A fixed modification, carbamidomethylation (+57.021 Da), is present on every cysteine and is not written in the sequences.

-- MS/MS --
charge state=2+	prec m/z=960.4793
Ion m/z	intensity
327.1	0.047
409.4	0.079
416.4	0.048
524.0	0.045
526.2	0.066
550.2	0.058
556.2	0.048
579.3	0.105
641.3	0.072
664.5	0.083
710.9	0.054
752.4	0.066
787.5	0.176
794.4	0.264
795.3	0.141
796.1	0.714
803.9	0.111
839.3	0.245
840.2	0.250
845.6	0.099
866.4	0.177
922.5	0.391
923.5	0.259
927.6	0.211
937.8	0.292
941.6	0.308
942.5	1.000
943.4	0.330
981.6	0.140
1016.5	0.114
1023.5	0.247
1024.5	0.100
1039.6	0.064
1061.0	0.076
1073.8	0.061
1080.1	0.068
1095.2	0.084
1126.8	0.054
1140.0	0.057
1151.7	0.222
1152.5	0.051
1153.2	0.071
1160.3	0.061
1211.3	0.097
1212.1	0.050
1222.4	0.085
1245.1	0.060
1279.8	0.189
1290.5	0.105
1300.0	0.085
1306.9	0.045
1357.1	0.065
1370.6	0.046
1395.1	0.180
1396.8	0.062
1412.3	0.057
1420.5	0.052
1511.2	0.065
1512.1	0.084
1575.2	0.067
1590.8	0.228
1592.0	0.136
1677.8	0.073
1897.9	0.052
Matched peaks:
| m/z | ion |
|---|---|
| 579.3 | y5 |
| 794.4 | y7 +SQ |
| 922.5 | y9 +GA |
| 1023.5 | y10 +T |
| 1151.7 | y12 +GA |
| 1279.8 | y13 +Q |
| 1590.8 | y16 +PVD |
| 796.1 | y16²⁺ |
| 1677.8 | y17 +S |
| 839.3 | y17²⁺ |
| 526.2 | b5 |
| 641.3 | b6 +D |
| 752.4 | b7-NH3 |
| 981.6 | b10-NH3 |
| 1370.6 | a15 |
| 795.3 | y7 iso1 |
| 923.5 | y9 iso1 |
| 1024.5 | y10 iso1 |
| 1592.0 | y16 iso1 |
Peptide call: NQSPVDQGATGASQGLLDR(+6)
Confidence: very strong, 99%
Other possibilities: -
Modifications: a heavy SILAC label on R19 | Monoisotopic mass: 1918.9440 Da | Error: +0.0 ppm | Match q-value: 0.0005 | Order not fixed by the main ion series: N1-Q2, P4-V5, G8-A9, G11-A12, S13-Q14, G15-R19

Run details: Organism: Homo sapiens. Proteins were proteolysed with trypsin. Acquired on LTQ Orbitrap Elite. Fragment masses are of low resolution, good to about 0.5 m/z.